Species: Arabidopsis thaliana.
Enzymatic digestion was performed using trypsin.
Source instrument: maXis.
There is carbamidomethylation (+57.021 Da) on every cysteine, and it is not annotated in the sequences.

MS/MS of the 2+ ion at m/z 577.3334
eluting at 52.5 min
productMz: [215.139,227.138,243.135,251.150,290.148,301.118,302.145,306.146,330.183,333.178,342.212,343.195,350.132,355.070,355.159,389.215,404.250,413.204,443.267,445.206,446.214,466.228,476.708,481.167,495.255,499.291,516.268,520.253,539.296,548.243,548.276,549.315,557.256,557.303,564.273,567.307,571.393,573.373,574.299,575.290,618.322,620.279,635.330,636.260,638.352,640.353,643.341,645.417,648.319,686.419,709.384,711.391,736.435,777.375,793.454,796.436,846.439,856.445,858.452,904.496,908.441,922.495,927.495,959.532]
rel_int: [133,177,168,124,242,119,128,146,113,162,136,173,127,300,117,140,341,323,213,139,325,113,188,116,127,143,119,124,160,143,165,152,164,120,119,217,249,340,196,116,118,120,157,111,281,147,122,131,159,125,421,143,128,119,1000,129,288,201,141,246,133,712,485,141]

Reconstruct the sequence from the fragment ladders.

Neutral precursor mass: 1152.652 Da, from m/z 577.3334 at charge 2+.

Starting from water plus a proton (19.018), the y series reads from the C-terminus:
y 404.250: +385.232 = a stretch of undetermined residues
y 567.307: +163.057 = Y
y 638.352: +71.045 = A
y 709.384: +71.032 = A
y 856.445: +147.061 = F
y 927.495: +71.050 = A
The last y ion falls 226.16 short of MH+, which corresponds to a mass that would fit L/I + L/I

These steps get as far as [226.16 Da]AFAAY[385.232 Da], leaving the gaps open.

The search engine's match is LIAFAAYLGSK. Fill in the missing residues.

226.16: LI, 226.168 by calculation
385.232: LGSK, 385.233 by calculation
Whole peptide: calculated 1152.654 Da, measured 1152.652.

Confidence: confident, 99%
Marked peaks: 404.250 = y4; 567.307 = y5; 638.352 = y6; 709.384 = y7; 856.445 = y8; 927.495 = y9